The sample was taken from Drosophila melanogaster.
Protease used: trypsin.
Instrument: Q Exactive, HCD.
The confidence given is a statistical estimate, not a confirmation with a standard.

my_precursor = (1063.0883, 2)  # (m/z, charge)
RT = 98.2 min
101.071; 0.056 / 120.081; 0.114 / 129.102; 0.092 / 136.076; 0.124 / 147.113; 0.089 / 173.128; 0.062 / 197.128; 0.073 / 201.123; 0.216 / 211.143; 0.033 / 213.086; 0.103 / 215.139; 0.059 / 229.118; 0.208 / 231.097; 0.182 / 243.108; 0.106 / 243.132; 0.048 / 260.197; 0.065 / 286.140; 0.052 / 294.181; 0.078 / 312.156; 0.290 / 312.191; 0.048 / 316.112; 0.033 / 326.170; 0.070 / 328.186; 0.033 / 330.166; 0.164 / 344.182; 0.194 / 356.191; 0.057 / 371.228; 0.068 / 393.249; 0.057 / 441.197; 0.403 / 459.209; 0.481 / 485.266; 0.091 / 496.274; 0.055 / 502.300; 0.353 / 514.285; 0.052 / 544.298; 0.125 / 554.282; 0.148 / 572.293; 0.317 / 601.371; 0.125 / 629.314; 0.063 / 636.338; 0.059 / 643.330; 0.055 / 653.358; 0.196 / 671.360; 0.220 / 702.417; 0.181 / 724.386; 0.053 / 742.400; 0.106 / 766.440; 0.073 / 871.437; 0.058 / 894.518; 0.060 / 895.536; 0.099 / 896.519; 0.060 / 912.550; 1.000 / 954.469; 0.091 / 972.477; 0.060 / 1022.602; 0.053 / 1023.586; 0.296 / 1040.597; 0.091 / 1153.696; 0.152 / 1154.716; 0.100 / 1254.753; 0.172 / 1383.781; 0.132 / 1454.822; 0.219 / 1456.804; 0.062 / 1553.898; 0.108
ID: DLTEIVAETLQPLTVNQIK 99%
Modifications: none | Molecular formula: C94H161N23O32 | Bonds covered: 15 of 18 | Source protein: serine--tRNA ligase (SerRS, Q9VQL1) | Taxon: Drosophila melanogaster | Neutral mass: 2124.162 Da
Peak assignments:
101.071; 0.056 imm Q / 120.081; 0.114 unknown / 129.102; 0.092 y1-H2O / 136.076; 0.124 unknown / 147.113; 0.089 y1 / 173.128; 0.062 unknown / 197.128; 0.073 int(LT-H2O) / 201.123; 0.216 a2 / 211.143; 0.033 int(PL) / 213.086; 0.103 int(TE-H2O) / 215.139; 0.059 int(LT) / 229.118; 0.208 b2 / 231.097; 0.182 int(TE) / 243.108; 0.106 int(NQ) / 243.132; 0.048 int(EI) / 260.197; 0.065 y2 / 286.140; 0.052 unknown / 294.181; 0.078 int(PLT-H2O) / 312.156; 0.290 b3-H2O / 312.191; 0.048 int(PLT) / 316.112; 0.033 unknown / 326.170; 0.070 int(LTE-H2O) / 328.186; 0.033 unknown / 330.166; 0.164 b3 / 344.182; 0.194 int(LTE) / 356.191; 0.057 int(NQI) / 371.228; 0.068 y3-NH3 / 393.249; 0.057 unknown / 441.197; 0.403 b4-H2O / 459.209; 0.481 b4 / 485.266; 0.091 y4-NH3 / 496.274; 0.055 unknown / 502.300; 0.353 y4 / 514.285; 0.052 unknown / 544.298; 0.125 a5 / 554.282; 0.148 b5-H2O / 572.293; 0.317 b5 / 601.371; 0.125 y5 / 629.314; 0.063 unknown / 636.338; 0.059 unknown / 643.330; 0.055 unknown / 653.358; 0.196 b6-H2O / 671.360; 0.220 b6 / 702.417; 0.181 y6 / 724.386; 0.053 b7-H2O / 742.400; 0.106 b7 / 766.440; 0.073 unknown / 871.437; 0.058 b8 / 894.518; 0.060 unknown / 895.536; 0.099 y8-NH3 / 896.519; 0.060 unknown / 912.550; 1.000 y8 / 954.469; 0.091 b9-H2O / 972.477; 0.060 b9 / 1022.602; 0.053 y9-H2O / 1023.586; 0.296 y9-NH3 / 1040.597; 0.091 y9 / 1153.696; 0.152 y10 / 1154.716; 0.100 unknown / 1254.753; 0.172 y11 / 1383.781; 0.132 y12 / 1454.822; 0.219 y13 / 1456.804; 0.062 unknown / 1553.898; 0.108 y14